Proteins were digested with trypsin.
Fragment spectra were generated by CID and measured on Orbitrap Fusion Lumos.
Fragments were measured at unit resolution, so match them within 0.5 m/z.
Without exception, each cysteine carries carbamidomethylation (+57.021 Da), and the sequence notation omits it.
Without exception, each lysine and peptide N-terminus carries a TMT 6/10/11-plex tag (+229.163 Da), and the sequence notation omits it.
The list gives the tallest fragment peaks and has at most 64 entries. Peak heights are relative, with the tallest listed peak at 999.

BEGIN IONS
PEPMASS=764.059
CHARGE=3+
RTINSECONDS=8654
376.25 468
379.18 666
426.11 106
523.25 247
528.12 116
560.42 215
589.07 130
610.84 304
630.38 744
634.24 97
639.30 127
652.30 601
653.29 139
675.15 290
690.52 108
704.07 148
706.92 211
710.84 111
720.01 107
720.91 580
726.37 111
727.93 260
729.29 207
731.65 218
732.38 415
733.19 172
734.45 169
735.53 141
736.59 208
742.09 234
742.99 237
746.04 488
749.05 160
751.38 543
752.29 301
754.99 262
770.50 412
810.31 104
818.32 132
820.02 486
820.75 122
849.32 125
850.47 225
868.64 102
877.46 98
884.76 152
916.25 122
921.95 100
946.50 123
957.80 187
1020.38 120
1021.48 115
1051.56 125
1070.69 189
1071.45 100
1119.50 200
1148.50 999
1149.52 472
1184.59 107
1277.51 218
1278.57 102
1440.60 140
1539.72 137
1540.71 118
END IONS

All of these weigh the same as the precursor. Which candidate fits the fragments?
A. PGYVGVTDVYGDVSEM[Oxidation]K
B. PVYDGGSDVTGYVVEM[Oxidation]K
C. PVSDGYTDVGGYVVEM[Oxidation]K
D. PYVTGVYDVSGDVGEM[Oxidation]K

B, that is, PVYDGGSDVTGYVVEM[Oxidation]K.

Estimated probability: 99%
Ion assignments: 376.25 y1, 426.11 b2 or y5^2+, 523.25 y2, 560.42 b9^2+, 610.84 b10^2+, 630.38 b11-H2O^2+, 639.30 b11^2+, 652.30 y3, 653.29 y3 iso1, 720.91 b12^2+, 727.93 y11-H2O^2+, 751.38 y4, 752.29 y4 iso1, 770.50 b13^2+, 818.32 b6, 820.02 b14^2+, 850.47 y5, 877.46 a7, 957.80 b16^2+, 1020.38 b8, 1119.50 b9, 1277.51 b11, 1278.57 b11 iso1, 1440.60 b12, 1539.72 b13, 1540.71 b13 iso1